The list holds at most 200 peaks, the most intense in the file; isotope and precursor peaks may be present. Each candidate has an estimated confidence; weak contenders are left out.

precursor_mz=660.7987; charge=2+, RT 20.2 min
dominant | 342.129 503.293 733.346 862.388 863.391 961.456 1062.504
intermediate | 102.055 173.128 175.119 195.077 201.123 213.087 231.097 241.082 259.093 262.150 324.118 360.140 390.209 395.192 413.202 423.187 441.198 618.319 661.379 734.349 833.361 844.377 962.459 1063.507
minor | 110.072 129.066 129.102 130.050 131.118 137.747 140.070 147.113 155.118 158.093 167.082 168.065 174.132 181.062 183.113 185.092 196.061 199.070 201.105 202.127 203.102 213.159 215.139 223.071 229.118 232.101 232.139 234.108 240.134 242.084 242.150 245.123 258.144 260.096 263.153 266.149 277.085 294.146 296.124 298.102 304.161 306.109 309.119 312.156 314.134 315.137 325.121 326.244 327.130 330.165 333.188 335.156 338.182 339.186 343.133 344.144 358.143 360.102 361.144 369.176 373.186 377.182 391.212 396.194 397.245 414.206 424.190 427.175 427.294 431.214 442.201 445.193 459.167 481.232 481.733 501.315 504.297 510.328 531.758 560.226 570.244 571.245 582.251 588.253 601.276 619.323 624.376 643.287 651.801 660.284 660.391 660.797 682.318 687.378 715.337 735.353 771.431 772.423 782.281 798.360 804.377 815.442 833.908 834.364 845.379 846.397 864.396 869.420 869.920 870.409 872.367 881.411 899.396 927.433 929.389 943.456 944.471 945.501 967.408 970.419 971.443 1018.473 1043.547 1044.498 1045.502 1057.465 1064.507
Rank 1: TEEKPMWDER, confident
Mods: none | Molecular formula: C56H85N15O20S | Calculated monoisotopic mass: 1319.5816 Da
What each peak is: 102.06 -> imm. E, 158.09 -> y1-NH3, 175.12 -> y1, 203.10 -> a2, 213.09 -> b2-H2O, 231.10 -> b2, 232.10 -> b2 isotope, 304.16 -> y2, 342.13 -> b3-H2O, 343.13 -> b3-H2O isotope, 360.14 -> b3, 361.14 -> b3 isotope, 481.23 -> y7++, 481.73 -> y7++ isotope, 660.80 -> p++, 833.36 -> y6, 834.36 -> y6 isotope, 961.46 -> y7, 962.46 -> y7 isotope

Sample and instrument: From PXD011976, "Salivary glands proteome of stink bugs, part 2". The sample originates from Nezara viridula. Recorded for this sample: material: salivary glands; sex and stage: mature female; extract: soluble protein extract, trypsin digest. Digestion: trypsin. Run on Q Exactive Plus.